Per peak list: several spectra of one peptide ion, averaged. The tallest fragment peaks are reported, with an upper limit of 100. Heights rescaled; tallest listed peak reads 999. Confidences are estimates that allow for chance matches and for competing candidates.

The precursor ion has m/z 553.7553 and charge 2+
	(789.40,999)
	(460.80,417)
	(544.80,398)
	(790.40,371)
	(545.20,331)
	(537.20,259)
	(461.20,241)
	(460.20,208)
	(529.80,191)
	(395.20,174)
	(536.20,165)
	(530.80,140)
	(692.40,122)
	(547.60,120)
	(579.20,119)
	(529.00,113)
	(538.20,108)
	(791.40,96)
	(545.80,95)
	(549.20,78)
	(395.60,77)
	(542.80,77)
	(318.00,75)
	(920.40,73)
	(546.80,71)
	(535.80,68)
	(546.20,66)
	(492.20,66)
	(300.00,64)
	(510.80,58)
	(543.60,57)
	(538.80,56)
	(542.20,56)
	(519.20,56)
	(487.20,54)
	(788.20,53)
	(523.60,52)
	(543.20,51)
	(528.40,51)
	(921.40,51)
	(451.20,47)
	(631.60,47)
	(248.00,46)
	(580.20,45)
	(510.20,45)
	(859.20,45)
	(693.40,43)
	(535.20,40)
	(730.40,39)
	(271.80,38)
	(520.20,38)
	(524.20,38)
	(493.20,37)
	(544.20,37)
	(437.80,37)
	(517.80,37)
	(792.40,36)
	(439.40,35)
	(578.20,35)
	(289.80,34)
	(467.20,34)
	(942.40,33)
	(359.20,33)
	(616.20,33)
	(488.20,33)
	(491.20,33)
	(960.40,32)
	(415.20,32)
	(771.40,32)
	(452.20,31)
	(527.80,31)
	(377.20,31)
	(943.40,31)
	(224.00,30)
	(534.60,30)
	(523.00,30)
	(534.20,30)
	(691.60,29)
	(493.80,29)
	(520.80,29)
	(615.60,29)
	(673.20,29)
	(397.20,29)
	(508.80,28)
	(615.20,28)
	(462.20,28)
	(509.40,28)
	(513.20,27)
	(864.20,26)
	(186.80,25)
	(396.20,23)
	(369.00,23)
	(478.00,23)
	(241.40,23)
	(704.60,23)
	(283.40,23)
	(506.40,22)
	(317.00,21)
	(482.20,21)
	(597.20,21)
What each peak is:
377.20: y3
492.20: y4
579.20: y5
692.40: y6
789.40: y7
395.20: y7++
920.40: y8
460.80: y8++
318.00: b3
415.20: b4
615.20: b6
960.40: b9
359.20: y3-H2O
771.40: y7-H2O
397.20: b4-H2O
510.20: b5-H2O
597.20: b6-H2O
942.40: b9-H2O
544.80: precursor-H2O++
580.20: y5 M+1
693.40: y6 M+1
790.40: y7 M+1
921.40: y8 M+1
Best hit: ADMPLSDETK, probability 99%
PTMs: none; Elemental formula: C45H75N11O19S; Calculated monoisotopic mass: 1105.4961 Da; Order not shown by the fragments: A1-D2, E8-T9

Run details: Sample source (organism): Danio rerio. For these spectra the fragmentation method was CID. Expect fragment mass errors of up to 0.5 m/z.